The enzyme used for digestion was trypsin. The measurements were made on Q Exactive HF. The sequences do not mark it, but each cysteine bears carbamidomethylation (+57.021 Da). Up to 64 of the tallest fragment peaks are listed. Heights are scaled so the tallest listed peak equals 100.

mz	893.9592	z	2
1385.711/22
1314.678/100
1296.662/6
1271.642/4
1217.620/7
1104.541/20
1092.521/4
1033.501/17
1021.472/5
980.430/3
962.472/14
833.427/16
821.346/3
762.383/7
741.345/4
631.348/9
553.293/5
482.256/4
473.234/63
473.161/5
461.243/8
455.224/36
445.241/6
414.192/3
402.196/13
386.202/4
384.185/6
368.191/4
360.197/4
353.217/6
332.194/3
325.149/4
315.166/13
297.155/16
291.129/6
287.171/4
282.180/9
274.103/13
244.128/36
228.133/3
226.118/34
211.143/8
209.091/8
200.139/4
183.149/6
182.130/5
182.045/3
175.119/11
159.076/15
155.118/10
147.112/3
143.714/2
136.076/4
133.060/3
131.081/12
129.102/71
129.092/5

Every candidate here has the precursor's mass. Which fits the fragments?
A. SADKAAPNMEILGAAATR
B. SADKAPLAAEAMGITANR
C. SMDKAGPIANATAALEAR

B, namely SADKAPLAAEAMGITANR. b and y ions matched: 7 for A, 16 for B and 1 for C.

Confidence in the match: very high
Assigned peaks: {"a2": 131.081, "b2": 159.076, "y1": 175.119, "int(PL-CO)": 183.149, "int(KA)": 200.139, "int(PL)": 211.143, "int(DK)": 244.128, "b3": 274.103, "int(APL)": 282.180, "int(ADK)": 315.166, "int(APLA)": 353.217, "y3": 360.197, "b4-H2O": 384.185, "int(ADKA)": 386.202, "b4": 402.196, "a5": 445.241, "b5-H2O": 455.224, "y4": 461.243, "b5": 473.234, "int(PLAAE)": 482.256, "int(PLAAEA)": 553.293, "y6": 631.348, "y7": 762.383, "y8": 833.427, "y9": 962.472, "y10": 1033.501, "y11": 1104.541, "y12": 1217.620, "y13-H2O": 1296.662, "y13": 1314.678, "y14": 1385.711}